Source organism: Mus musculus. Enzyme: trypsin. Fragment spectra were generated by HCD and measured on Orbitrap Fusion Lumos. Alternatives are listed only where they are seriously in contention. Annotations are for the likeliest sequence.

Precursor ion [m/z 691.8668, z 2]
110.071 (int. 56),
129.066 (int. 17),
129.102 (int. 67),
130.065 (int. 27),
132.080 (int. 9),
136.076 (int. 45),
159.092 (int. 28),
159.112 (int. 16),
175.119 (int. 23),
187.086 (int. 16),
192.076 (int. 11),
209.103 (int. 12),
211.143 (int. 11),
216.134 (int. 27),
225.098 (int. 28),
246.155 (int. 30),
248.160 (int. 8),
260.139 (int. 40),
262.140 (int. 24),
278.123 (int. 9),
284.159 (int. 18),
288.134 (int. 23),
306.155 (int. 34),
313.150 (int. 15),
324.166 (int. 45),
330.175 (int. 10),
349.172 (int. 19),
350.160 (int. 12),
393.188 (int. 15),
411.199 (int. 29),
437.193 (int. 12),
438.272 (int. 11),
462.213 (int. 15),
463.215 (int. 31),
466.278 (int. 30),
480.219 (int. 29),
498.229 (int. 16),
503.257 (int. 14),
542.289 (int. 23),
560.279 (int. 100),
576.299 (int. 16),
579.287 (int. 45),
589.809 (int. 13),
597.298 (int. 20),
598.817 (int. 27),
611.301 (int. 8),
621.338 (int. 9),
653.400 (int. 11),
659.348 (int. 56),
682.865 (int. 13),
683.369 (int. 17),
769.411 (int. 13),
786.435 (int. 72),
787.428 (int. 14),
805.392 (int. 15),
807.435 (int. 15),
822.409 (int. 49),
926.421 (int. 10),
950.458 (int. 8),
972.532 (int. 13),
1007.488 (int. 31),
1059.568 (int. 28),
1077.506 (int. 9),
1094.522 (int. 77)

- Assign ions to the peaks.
  262.140 is y2; 349.172 is y3; 463.215 is y4; 576.299 is y5; 786.435 is y7; 972.532 is y9; 1059.568 is y10; 598.817 is y11^2+; 324.166 is b3; 411.199 is b4; 498.229 is b5; 597.298 is b6; 807.435 is b8; 769.411 is y7-17; 589.809 is y11-18^2+; 306.155 is b3-18; 393.188 is b4-18; 480.219 is b5-18; 579.287 is b6-18; 159.112 is a2; 682.865 is precursor-18^2+; 284.159 is SVP internal; 330.175 is NSK internal; 438.272 is PLLN internal; 653.400 is PLLNSK internal; 110.071 is Imm-H; 683.369 is precursor-18^2+ iso1

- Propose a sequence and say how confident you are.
  1. SVHSSVPLLNSKD (confidence 99%)

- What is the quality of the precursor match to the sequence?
  Calc. m/z 691.8673, error -0.8 ppm.